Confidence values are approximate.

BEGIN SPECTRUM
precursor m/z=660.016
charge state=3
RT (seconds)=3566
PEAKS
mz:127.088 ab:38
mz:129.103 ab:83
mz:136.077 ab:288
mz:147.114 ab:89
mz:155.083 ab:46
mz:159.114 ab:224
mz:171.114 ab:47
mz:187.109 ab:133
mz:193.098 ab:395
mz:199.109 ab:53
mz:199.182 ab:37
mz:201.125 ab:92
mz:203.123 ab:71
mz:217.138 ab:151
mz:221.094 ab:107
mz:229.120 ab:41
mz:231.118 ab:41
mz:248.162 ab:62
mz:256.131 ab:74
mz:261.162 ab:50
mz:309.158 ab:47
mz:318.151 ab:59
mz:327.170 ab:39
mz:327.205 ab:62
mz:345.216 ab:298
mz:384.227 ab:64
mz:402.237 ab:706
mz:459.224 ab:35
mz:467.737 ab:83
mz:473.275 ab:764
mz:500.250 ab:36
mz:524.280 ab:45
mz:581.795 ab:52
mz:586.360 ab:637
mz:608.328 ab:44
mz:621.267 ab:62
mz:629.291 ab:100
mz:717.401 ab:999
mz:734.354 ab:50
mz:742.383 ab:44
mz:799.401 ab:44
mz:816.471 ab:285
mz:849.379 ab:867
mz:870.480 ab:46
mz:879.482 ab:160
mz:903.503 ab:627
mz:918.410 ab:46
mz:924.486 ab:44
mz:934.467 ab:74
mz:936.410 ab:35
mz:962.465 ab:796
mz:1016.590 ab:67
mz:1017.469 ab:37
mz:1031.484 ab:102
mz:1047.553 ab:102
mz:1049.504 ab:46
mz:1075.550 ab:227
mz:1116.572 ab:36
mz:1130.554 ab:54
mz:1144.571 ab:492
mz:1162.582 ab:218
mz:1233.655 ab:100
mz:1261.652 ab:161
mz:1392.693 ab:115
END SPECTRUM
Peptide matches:
#1 GYEDRIDLLSVMIAGPTK (0.99)
Modifications: none | Elemental formula: C87H144N22O28S | Share of listed intensity explained: 90% | Cleavages seen: 14 of 17 | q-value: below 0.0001 | Source protein: (E3-independent) E2 ubiquitin-conjugating enzyme (LOC113508721, A0A7E5X590) | Protein positions: 1107-1124 | Measured neutral mass: 1977.026 Da
Peak labels:
147.114 → y1
248.162 → y2
345.216 → y3
402.237 → y4
473.275 → y5
586.360 → y6
717.401 → y7
816.471 → y8
903.503 → y9
1016.590 → y10
879.482 → y16(2+)
221.094 → b2
621.267 → b5
734.354 → b6
849.379 → b7
962.465 → b8
1075.550 → b9
1162.582 → b10
581.795 → b10(2+)
1261.652 → b11
1392.693 → b12
129.103 → y1-H2O
327.205 → y3-H2O
384.227 → y4-H2O
870.480 → y16-H2O(2+)
1144.571 → b10-H2O
193.098 → a2
934.467 → a8
1047.553 → a9
1233.655 → a11
127.088 → int. GP-CO
155.083 → int. GP
159.114 → int. SV-CO
171.114 → int. PT-CO
187.109 → int. SV
199.109 → int. PT
201.125 → int. LS
203.123 → int. VM-CO
229.120 → int. ID
231.118 → int. VM
256.131 → int. GPT
318.151 → int. SVM
327.170 → int. AGPT
500.250 → int. DRID
136.077 → imm. Y

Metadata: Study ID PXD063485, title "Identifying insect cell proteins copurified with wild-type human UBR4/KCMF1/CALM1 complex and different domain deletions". The biological source of the sample is Trichoplusia ni. Enzyme used for proteolysis: trypsin. Precursors were fragmented using HCD; instrument: Orbitrap Exploris 480.